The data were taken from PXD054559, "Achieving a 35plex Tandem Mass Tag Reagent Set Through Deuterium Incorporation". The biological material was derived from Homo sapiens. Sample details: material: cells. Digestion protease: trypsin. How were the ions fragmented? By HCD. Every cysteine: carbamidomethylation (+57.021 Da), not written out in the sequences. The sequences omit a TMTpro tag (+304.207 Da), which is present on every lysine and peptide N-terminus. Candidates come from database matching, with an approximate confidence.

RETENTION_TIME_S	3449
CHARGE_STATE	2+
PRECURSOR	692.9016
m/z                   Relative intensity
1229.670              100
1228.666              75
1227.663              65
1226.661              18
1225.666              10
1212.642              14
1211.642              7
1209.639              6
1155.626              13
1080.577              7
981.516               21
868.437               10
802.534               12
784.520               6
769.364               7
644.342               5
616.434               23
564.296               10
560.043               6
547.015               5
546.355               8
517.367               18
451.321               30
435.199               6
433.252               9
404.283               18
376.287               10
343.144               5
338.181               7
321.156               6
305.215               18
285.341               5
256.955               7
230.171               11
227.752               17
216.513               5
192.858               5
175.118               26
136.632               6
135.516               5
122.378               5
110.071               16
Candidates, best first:
- VIVVSMNYR - 0.99
Calculated mass: 1383.7869 Da
Backbone bonds with an ion: 6 of 8
Source protein: Cholinesterase (BCHE, P06276)
Protein positions: 167-175
Organism: Homo sapiens
Precursor neutral mass: 1383.789 Da
What each peak is:
y1	175.118
b3	616.434
y8	981.516
b2	517.367
cleaved tag	305.215
b1	404.283
b5	802.534
a1	376.287
y7	868.437
y6	769.364
y2	338.181
y2-NH3	321.156
y3-NH3	435.199
b5-H2O	784.520